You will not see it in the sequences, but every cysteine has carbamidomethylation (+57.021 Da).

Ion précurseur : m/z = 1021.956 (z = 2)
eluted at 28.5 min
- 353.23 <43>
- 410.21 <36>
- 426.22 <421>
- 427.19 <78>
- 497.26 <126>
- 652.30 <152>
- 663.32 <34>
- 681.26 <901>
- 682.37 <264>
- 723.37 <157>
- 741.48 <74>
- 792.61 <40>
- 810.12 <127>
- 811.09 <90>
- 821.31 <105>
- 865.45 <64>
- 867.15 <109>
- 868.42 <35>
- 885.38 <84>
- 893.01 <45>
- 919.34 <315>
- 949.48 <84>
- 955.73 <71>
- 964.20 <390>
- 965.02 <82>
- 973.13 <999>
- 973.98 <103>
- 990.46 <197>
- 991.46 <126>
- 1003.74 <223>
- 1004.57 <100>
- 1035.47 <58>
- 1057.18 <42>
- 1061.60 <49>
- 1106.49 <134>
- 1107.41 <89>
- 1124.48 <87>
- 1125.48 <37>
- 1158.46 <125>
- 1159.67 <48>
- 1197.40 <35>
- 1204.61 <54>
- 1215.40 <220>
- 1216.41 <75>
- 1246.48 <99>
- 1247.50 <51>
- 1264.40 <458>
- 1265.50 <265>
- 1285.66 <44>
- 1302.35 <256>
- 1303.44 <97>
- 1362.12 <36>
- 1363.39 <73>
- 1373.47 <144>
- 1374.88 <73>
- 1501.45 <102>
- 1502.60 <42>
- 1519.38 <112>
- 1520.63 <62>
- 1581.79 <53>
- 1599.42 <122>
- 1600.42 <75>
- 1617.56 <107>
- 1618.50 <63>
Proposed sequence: AGGGAGGGGGAASGPAAGT[Phospho]PSAPGPR - 0.85
Chemical formula: C79H128N29O33P; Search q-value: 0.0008
Ion assignments:
ion	m/z
y4	426.22
y5	497.26
y7	681.26
y9	919.34
y10	990.46
y11	1061.60
y12	1158.46
y13	1215.40
y14	1302.35
y15	1373.47
y17	1501.45
y21^2+	865.45
b12	741.48
b14	885.38
b17	1124.48
b22	1617.56
y7-H2O	663.32
y9-H3PO4	821.31
y13-H2O	1197.40
y14-H3PO4	1204.61
y14-NH3	1285.66
b6-H2O	353.23
b7-H2O	410.21
b13-H2O	810.12
b14-H2O	867.15
b15-H2O	964.20
b16-H2O	1035.47
b17-H2O	1106.49
b19-H3PO4	1264.40
b22-H2O	1599.42
precursor-H3PO4^2+	973.13
y4 iso1	427.19
y7 iso1	682.37
b15-H2O iso1	965.02
y10 iso1	991.46
b17-H2O iso1	1107.41
b17 iso1	1125.48
y13 iso1	1216.41
b19-H3PO4 iso1	1265.50
y14 iso1	1303.44
y17 iso1	1502.60
b22-H2O iso1	1600.42
b22 iso1	1618.50

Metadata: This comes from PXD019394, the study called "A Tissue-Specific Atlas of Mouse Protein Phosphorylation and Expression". Sample species: Mus musculus. Sample details: run type: fraction series; material: testis; extract: phosphopeptides, SCX-IMAC enrichment; fraction: 5. Proteolysis: trypsin. Data were collected with CID fragmentation on LTQ Orbitrap. Fragments were measured at unit resolution, so match them within 0.5 m/z.